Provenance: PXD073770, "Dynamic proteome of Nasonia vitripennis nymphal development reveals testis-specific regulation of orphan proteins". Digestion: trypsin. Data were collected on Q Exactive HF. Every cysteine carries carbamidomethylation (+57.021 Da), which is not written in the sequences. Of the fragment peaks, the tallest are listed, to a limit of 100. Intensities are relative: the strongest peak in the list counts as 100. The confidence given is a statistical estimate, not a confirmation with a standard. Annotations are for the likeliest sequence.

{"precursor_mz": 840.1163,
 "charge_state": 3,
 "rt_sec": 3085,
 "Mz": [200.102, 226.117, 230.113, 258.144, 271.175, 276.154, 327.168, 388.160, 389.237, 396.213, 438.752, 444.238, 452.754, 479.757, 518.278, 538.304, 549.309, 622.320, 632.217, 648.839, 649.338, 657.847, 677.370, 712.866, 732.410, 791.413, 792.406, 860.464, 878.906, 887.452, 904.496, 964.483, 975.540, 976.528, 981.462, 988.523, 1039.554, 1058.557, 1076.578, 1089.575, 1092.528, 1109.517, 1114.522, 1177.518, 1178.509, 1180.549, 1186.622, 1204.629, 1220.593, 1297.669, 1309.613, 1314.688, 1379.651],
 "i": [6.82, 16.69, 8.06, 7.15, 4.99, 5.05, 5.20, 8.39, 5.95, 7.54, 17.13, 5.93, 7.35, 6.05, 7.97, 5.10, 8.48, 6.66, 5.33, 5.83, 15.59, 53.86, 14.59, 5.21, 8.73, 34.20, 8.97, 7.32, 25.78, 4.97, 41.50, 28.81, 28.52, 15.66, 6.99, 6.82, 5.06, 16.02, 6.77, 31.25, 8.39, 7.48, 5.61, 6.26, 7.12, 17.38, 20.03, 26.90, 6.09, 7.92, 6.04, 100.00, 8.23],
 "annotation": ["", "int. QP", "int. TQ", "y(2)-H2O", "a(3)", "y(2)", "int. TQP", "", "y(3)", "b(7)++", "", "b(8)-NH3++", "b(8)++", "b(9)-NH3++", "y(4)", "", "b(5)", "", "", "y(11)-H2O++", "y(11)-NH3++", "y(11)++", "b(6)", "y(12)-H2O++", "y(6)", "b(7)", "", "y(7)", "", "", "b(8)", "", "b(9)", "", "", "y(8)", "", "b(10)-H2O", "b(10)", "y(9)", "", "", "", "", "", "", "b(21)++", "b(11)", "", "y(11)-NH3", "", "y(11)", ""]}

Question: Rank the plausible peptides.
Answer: LNAHLQNIATQPQTQQTIEIEK
Reliability: 99%

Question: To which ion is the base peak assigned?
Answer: m/z 1314.688 is assigned as y(11), that is, the last 11 residues (PQTQQTIEIEK), charge 1+.

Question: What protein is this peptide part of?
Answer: Signal transducer and activator of transcription (100121885, A0A7M7QWY5), residues 187 to 208.